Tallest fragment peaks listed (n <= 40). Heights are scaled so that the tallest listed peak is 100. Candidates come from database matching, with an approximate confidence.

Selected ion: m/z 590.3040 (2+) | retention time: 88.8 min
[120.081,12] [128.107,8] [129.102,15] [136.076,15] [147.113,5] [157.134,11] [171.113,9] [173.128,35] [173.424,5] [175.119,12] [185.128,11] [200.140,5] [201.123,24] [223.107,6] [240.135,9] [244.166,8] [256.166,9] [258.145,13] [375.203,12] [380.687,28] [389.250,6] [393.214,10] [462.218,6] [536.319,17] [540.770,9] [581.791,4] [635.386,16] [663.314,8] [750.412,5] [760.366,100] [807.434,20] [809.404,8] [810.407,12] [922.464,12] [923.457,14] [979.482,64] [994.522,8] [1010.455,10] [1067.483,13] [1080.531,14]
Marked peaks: 175.119 -> y1, 389.250 -> y3, 536.319 -> y4, 635.386 -> y5, 750.412 -> y6, 807.434 -> y7, 922.464 -> y8, 979.482 -> y9, 1080.531 -> y10, 540.770 -> y10 2+, 201.123 -> b2, 258.145 -> b3, 240.135 -> b3-H2O, 173.128 -> a2, 581.791 -> precursor-NH3 2+, 120.081 -> imm F
Candidate: VTGDGDVFTLR
ID confidence: 99%
Molecular formula: C51H82N14O18; Monoisotopic mass: 1178.5932 Da; Bonds covered: 9 of 10; Protein match: DUF5666 domain-containing protein (WMQ36_16860, A0ABV1D8D5); Protein positions: 78-88; Protein's organism: Enterocloster hominis; Neutral mass: 1178.593 Da

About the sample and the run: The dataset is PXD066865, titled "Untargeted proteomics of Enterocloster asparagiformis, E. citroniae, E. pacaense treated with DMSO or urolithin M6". Study of urolithin metabolism by gut Enterocloster species. Cultures of E. asparagiformis, E. citroniae and E. pacaense were treated with urolithin M6 or DMSO vehicle, and untargeted proteomics was used to find proteins induced by the urolithin, leading to a 10-hydroxy urolithin dehydroxylase operon (uxd). Experimental condition: material: cell lysate; treatment: vehicle (DMSO); time: 4 h. The protein sample was treated with trypsin for digestion. Spectra were acquired on Orbitrap Fusion.